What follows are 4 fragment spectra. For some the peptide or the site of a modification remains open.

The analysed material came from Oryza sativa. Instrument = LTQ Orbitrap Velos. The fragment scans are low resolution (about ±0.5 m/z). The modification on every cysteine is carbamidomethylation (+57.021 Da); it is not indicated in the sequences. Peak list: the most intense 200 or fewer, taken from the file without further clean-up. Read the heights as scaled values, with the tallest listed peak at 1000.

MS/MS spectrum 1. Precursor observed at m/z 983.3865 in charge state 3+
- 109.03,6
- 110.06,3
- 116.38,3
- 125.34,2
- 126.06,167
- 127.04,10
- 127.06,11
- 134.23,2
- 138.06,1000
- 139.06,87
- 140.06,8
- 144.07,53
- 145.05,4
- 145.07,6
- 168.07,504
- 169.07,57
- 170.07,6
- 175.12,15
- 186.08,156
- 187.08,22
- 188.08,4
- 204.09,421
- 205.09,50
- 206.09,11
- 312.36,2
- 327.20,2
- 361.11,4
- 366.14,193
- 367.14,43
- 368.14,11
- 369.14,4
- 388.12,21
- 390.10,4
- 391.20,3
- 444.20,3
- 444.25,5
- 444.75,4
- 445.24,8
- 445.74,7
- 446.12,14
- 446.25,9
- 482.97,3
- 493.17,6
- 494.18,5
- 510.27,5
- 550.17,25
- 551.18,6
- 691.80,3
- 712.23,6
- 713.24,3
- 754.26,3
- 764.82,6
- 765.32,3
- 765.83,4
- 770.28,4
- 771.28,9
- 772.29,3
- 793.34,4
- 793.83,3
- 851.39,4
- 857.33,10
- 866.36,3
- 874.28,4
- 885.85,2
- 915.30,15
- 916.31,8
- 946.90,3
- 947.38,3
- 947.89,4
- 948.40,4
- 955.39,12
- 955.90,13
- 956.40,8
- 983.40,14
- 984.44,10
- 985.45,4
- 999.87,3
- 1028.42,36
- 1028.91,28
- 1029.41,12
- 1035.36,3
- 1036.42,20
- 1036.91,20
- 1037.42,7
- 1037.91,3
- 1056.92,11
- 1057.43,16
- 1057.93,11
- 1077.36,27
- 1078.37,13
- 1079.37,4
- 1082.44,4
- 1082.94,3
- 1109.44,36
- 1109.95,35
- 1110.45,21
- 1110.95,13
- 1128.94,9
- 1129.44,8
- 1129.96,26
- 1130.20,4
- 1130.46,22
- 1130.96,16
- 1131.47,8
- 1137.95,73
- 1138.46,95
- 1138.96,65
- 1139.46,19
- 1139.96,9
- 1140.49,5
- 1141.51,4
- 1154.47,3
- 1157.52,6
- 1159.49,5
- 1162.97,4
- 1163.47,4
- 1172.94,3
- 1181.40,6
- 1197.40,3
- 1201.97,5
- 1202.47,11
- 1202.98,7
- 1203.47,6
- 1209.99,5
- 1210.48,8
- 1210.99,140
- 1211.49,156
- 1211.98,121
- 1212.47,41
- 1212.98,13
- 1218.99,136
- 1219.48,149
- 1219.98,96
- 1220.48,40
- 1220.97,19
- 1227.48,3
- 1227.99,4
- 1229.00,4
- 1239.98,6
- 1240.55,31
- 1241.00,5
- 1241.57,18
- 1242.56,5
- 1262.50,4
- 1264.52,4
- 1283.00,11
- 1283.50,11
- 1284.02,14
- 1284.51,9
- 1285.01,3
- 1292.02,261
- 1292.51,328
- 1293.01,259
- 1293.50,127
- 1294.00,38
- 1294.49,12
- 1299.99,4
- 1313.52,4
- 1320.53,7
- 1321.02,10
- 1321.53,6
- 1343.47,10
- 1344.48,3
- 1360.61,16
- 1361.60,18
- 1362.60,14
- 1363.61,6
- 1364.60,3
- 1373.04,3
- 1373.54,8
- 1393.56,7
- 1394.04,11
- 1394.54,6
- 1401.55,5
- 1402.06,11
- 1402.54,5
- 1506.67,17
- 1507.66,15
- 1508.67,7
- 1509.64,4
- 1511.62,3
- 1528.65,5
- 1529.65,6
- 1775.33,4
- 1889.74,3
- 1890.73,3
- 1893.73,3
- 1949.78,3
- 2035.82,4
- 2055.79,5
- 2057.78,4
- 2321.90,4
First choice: no reliable match

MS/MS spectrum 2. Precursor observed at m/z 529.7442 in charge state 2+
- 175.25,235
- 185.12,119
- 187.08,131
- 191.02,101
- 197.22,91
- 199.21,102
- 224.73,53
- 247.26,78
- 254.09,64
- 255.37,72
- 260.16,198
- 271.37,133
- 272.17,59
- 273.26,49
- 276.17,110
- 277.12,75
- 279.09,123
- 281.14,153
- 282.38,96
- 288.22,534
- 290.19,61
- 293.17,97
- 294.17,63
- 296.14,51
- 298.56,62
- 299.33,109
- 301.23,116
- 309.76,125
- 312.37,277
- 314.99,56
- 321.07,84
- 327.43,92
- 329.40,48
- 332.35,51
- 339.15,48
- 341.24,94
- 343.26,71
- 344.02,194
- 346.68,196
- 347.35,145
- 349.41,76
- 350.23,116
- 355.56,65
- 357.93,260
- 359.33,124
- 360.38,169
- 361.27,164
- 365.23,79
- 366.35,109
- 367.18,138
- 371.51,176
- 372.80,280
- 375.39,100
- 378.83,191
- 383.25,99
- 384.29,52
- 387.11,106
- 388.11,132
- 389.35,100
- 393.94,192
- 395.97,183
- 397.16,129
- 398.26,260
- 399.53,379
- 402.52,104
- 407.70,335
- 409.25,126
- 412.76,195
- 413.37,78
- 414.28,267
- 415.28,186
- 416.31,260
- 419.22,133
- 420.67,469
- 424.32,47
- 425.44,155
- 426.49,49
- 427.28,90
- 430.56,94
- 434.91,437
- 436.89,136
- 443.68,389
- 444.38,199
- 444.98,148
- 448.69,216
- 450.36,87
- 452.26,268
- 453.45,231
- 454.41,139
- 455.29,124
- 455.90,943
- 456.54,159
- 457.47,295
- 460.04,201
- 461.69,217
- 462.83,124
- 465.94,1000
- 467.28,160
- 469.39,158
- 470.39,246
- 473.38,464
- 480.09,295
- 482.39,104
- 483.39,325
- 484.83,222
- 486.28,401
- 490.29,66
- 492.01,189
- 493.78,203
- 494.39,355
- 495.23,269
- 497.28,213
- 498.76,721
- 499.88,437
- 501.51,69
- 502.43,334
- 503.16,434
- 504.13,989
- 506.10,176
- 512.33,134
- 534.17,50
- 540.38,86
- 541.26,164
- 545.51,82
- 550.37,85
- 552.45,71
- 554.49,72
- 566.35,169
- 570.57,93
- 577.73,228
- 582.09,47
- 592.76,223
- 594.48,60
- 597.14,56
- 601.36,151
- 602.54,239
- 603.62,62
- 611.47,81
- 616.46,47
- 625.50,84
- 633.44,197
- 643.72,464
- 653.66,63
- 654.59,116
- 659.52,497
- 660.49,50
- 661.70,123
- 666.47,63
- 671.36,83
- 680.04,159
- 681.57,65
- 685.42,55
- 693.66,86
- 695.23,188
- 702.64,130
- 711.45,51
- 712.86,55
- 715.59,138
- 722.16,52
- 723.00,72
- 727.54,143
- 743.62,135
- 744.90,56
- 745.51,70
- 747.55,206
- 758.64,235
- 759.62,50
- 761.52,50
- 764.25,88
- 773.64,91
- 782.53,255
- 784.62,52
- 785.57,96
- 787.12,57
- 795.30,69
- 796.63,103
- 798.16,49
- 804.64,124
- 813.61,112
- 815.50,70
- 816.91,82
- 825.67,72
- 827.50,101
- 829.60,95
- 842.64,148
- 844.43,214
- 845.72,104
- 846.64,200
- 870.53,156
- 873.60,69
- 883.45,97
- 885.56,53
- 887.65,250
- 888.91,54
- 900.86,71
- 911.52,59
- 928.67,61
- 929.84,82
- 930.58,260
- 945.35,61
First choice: unidentified

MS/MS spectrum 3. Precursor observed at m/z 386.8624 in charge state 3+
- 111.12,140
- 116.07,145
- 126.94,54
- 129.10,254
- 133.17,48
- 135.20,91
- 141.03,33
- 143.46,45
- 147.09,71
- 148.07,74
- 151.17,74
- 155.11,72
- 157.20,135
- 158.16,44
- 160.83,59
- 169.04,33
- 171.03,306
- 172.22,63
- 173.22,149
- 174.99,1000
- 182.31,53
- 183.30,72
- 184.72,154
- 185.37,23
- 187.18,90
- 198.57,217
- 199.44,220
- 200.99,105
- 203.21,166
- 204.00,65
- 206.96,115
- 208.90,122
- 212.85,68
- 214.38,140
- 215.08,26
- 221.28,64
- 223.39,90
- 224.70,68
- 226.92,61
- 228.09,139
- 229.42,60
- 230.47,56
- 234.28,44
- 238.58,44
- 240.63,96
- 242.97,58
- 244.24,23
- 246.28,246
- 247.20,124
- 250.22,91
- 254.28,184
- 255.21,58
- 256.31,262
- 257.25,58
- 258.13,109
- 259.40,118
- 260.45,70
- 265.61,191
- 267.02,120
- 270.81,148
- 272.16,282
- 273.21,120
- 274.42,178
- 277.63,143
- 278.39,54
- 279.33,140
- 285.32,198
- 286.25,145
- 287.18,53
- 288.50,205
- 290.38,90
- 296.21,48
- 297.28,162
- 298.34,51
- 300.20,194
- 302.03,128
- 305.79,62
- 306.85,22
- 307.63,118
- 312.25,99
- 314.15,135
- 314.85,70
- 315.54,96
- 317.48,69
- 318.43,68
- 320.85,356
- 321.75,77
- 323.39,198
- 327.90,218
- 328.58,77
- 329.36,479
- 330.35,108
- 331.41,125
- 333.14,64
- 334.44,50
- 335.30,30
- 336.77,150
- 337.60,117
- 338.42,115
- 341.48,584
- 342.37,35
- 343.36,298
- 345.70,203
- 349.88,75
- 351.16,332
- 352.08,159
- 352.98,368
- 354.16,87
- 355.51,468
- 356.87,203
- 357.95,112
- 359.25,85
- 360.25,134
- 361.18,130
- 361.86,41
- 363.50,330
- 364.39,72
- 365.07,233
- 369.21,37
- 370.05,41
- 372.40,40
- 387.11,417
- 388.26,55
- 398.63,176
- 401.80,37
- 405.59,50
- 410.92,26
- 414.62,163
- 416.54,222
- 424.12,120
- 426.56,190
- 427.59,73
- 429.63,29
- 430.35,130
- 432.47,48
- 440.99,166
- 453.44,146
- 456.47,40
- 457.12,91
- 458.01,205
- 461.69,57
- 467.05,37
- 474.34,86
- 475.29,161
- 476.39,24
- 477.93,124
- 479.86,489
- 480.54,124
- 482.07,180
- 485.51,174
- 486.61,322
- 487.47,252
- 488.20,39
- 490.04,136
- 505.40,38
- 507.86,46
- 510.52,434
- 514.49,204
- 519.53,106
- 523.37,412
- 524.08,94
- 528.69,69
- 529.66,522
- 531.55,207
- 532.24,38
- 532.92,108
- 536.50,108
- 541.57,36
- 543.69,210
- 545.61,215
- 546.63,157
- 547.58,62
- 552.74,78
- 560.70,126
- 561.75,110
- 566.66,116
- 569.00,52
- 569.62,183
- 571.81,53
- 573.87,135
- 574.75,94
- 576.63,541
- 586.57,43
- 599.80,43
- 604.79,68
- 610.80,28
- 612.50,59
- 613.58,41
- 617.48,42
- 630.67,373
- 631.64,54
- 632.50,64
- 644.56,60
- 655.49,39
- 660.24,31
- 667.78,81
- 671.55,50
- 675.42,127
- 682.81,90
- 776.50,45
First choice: REY(ph)SLRVR - 0.55; REYS(ph)LRVR - 0.35
The peaks do not settle the modification site.
Assignments (top candidate):
- y2, 274.42
- y3, 430.35
- y4, 543.69
- y5, 630.67
- y5 M+1, 631.64

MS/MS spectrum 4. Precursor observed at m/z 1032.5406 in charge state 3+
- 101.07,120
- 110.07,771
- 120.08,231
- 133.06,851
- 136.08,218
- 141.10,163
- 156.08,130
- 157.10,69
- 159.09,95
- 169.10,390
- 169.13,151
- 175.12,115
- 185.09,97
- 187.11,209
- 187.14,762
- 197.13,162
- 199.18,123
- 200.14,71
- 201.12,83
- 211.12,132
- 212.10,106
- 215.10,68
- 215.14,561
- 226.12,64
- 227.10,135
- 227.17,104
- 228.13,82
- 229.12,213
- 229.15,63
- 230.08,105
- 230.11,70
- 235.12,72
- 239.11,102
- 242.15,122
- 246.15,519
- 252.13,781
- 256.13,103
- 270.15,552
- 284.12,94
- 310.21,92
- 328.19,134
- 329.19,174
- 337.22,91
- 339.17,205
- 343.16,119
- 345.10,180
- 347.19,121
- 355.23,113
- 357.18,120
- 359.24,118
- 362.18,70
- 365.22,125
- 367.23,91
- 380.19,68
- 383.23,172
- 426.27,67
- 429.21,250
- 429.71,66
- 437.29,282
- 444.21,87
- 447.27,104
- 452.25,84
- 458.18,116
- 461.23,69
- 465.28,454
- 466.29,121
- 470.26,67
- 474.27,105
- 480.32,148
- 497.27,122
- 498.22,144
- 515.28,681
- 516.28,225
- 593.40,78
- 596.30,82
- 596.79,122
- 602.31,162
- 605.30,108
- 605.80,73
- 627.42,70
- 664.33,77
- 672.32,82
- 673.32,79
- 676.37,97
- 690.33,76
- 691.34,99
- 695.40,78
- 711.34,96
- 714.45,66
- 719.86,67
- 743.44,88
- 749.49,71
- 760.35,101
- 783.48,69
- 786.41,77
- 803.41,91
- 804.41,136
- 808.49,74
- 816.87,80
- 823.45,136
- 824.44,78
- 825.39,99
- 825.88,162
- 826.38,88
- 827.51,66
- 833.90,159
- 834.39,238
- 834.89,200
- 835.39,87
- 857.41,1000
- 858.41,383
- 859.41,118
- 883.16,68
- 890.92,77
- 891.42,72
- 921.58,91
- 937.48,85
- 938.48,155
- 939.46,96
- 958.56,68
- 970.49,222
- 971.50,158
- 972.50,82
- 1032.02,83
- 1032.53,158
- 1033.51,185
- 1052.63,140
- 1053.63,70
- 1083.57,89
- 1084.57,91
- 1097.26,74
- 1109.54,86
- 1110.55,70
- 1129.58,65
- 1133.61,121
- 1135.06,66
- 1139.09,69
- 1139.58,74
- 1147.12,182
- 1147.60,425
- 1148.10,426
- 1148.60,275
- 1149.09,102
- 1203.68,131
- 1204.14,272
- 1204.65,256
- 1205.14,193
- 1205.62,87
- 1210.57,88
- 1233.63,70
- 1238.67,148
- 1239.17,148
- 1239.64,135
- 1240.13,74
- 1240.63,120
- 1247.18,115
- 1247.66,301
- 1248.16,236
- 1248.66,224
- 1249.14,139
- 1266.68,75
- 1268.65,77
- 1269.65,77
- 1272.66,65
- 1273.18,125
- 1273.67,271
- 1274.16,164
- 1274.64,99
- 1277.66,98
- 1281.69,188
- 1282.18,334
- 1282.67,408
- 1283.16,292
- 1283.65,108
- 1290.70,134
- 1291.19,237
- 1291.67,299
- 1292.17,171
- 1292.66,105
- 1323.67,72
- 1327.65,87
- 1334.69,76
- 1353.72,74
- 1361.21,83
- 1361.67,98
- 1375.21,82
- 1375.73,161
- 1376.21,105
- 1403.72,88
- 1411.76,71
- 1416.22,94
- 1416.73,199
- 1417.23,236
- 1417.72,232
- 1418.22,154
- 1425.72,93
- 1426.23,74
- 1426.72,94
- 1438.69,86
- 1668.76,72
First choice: no reliable match